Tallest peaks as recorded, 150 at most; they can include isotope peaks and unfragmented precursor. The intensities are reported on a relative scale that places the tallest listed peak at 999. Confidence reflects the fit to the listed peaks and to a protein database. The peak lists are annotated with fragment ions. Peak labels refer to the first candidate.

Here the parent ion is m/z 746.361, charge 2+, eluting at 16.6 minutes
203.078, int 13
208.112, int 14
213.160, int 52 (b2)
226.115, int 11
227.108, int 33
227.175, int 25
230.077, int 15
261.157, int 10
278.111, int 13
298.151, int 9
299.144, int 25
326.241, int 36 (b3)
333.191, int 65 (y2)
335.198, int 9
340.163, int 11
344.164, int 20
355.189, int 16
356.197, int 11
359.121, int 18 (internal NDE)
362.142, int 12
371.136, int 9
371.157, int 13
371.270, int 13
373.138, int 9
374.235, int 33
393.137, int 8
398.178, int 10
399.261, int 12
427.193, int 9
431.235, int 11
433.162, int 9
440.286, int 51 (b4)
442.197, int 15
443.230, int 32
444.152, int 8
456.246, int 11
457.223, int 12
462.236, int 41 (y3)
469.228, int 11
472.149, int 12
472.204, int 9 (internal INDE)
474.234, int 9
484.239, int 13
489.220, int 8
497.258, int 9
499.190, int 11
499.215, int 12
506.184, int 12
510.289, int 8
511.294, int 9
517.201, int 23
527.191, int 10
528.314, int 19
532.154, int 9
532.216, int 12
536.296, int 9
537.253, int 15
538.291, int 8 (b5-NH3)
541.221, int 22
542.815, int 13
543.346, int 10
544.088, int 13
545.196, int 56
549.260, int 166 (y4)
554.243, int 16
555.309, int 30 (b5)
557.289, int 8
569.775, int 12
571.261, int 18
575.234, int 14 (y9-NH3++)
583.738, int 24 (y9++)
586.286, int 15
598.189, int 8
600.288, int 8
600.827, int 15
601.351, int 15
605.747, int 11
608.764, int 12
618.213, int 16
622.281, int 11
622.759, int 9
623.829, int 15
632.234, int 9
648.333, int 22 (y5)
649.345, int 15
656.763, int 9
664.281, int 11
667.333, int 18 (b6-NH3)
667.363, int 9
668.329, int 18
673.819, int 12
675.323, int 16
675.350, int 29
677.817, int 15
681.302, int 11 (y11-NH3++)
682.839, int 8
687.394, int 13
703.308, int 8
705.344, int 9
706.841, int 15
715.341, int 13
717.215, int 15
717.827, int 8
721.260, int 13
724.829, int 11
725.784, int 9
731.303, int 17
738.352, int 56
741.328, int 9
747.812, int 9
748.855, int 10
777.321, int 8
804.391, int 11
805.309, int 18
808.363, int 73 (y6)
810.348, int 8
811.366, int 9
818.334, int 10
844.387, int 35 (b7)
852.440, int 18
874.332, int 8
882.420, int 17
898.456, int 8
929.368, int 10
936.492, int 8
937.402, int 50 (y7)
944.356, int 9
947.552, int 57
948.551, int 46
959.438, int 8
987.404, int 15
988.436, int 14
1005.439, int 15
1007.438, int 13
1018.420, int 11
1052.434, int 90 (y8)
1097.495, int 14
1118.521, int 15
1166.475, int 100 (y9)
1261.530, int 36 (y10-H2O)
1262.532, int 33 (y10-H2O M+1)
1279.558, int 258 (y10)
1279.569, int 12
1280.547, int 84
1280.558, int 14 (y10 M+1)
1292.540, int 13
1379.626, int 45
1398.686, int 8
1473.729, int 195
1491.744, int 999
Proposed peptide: LVINDEC[+57.0215]VSEWK [99%]
Mods: carbamidomethylation on C7
Elemental formula: C65H102N16O22S
Monoisotopic mass: 1490.7075 Da
Intensity explained: 29%
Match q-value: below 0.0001
From protein: Killer toxin-resistance protein 5 (KRE5, P22023)
Taxon: Saccharomyces cerevisiae

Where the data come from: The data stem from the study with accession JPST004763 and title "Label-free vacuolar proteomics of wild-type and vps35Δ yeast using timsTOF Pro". This sample is of Saccharomyces cerevisiae origin. The digesting enzyme was trypsin. MS/MS acquired on timsTOF Pro.